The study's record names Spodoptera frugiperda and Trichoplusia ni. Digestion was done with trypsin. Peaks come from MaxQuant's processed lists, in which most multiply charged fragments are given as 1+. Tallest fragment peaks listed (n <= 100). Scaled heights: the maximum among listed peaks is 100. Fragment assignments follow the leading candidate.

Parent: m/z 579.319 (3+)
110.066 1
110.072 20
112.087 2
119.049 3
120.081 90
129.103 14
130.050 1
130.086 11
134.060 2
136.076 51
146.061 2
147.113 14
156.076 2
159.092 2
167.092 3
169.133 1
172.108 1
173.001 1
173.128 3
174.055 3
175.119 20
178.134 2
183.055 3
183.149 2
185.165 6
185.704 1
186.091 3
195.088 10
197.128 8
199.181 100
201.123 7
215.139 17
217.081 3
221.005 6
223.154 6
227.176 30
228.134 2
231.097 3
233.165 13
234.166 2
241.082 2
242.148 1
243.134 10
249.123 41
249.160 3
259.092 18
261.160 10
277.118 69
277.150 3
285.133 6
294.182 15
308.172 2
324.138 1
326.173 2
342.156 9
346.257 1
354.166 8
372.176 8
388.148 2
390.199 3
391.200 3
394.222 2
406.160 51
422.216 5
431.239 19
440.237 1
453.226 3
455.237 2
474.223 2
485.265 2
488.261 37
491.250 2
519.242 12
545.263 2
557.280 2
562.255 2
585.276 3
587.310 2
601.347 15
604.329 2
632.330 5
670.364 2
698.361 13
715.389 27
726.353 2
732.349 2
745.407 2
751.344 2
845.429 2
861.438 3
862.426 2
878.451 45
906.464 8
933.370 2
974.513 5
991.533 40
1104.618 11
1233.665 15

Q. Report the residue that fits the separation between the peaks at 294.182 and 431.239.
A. The residue mass of histidine (H) is 137.059, which matches the gap of 137.057.

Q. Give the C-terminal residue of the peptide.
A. K, that is, lysine.

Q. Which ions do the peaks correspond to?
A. a2 at 199.181, Imm-F at 120.081, internal-FE at 277.118, Imm-Y at 136.076, internal-FEE at 406.160, y7 at 878.451, internal-FE-CO at 249.123, y8 at 991.533, y4 at 488.261, b2 at 227.176, y6 at 715.389, Imm-H at 110.072, y3 at 431.239, internal-EE at 259.092, internal-EI-CO at 215.139, y10 at 1233.665, y2 at 294.182, y5 at 601.347, y1-H2O at 129.103, y1 at 147.113, y6-NH3 at 698.361, internal-IF-CO at 233.165, internal-IFEE at 519.242, y9 at 1104.618, y1-NH3 at 130.086, internal-GH at 195.088, internal-EI at 243.134, internal-IF at 261.160, internal-GHF at 342.156, internal-EEI at 372.176, internal-EEI-H2O at 354.166, internal-HF at 285.133, y8-NH3 at 974.513, b5 at 632.330, internal-NIGH at 422.216, internal-LYN at 391.200, internal-GH-CO at 167.092, internal-EE-CO at 231.097, internal-EE-H2O at 241.082, internal-NI at 228.134, internal-IGHF at 455.237, internal-IGH at 308.172, internal-FEE-H2O at 388.148, b6 at 745.407

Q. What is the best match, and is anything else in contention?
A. IIFEEILYNIGHFK
How sure: 99%

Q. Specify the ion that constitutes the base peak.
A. m/z 199.181 is a2: the first 2 residues (II), charge 1+, minus CO.

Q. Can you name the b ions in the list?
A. b2, b5 and b6.

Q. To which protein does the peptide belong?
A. SFRICE_000186 (SFRICE_000186, A0A2H1W1R2, Spodoptera frugiperda), residues 372 to 385; it is shared, with other genes numbering 1.